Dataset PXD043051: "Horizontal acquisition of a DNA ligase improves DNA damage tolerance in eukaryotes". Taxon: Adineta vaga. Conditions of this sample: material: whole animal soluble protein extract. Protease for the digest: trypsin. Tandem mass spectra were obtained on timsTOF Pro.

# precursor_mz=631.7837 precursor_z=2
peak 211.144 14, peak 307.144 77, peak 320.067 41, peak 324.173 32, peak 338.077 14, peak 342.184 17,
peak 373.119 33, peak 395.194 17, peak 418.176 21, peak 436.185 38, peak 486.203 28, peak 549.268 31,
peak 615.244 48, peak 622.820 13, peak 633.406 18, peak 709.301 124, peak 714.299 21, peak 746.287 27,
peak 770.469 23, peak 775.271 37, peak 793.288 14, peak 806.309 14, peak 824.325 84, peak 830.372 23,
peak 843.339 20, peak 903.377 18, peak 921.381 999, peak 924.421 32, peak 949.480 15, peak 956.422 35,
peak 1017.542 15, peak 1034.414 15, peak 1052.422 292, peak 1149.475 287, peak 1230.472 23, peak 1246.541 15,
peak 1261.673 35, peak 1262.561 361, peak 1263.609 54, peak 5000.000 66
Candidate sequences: {"LPMPDC(cam)IEC(cam)K": "90%", "LPMPDC(cam)LEC(cam)K": "10%"}
The sequence fits with Ile and with Leu.
PTMs: carbamidomethylation on C6 and carbamidomethylation on C9
Molecular formula: C52H87N13O17S3
Calculated monoisotopic mass: 1261.5505 Da
Matched intensity: 85%
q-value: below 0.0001
Ions assigned (first sequence): b2 at 211.144; y2 at 307.144; b3-H2O at 324.173; b3 at 342.184; internal PDC(cam) at 373.119; y3-H2O at 418.176; y3 at 436.185; internal PDC(cam)I at 486.203; y4 at 549.268; internal PDC(cam)IE at 615.244; y5 at 709.301; b6 at 714.299; internal PDC(cam)IEC(cam) at 775.271; y6-H2O at 806.309; y6 at 824.325; y7-H2O at 903.377; y7 at 921.381; b8 at 956.422; y8-H2O at 1034.414; y8 at 1052.422; y9 at 1149.475; p at 1262.561